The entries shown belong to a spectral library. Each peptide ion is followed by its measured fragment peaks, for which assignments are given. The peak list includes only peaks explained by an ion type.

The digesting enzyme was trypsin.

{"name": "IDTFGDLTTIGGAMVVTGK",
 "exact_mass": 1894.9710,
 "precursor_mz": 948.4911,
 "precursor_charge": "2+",
 "peakList": [[120.081, 46, "immonium F"], [147.113, 21, "y1"], [201.124, 20, "a2"], [204.135, 22, "y2"], [229.122, 37, "b2"], [305.183, 22, "y3"], [312.155, 16, "b3-18"], [330.168, 26, "b3"], [404.247, 27, "y4"], [649.281, 30, "b6"], [687.375, 19, "y7-18"], [762.403, 20, "y8"], [819.431, 100, "y9"], [932.524, 43, "y10"], [1033.575, 49, "y11"], [1134.613, 63, "y12"]]}
Certainty: 99%

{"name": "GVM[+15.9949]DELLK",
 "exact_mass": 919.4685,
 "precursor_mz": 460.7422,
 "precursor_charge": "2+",
 "peakList": [[102.056, 7, "immonium E"], [129.102, 100, "a2"], [147.113, 15, "y1"], [157.098, 16, "b2"], [260.197, 7, "y2"], [263.070, 5, "M[+15.9949]D internal"], [304.133, 2, "b3"], [392.112, 7, "M[+15.9949]DE internal"], [502.324, 6, "y4"], [505.198, 7, "M[+15.9949]DEL internal"], [617.353, 15, "y5"], [700.388, 35, "y6-64"], [764.386, 47, "y6"], [799.455, 2, "y7-64"], [863.459, 3, "y7"]]}
Certainty: 99%

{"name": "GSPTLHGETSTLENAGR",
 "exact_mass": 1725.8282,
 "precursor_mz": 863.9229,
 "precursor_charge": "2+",
 "peakList": [[158.092, 2, "y1-17"], [175.119, 5, "y1"], [181.096, 4, "PT-18 internal"], [199.110, 5, "PT internal"], [325.154, 9, "b4-18"], [343.164, 6, "b4"], [417.221, 5, "y4"], [438.239, 8, "b5-18"], [456.243, 4, "b5"], [565.310, 9, "a6"], [575.295, 6, "b6-18"], [593.305, 11, "b6"], [650.329, 3, "b7"], [948.474, 16, "y9"], [1077.517, 13, "y10"], [1116.527, 4, "y11-18"], [1134.539, 81, "y11"], [1271.598, 100, "y12"], [1384.682, 10, "y13"], [1564.773, 8, "y15-18"], [1582.783, 46, "y15"]]}
Certainty: 99%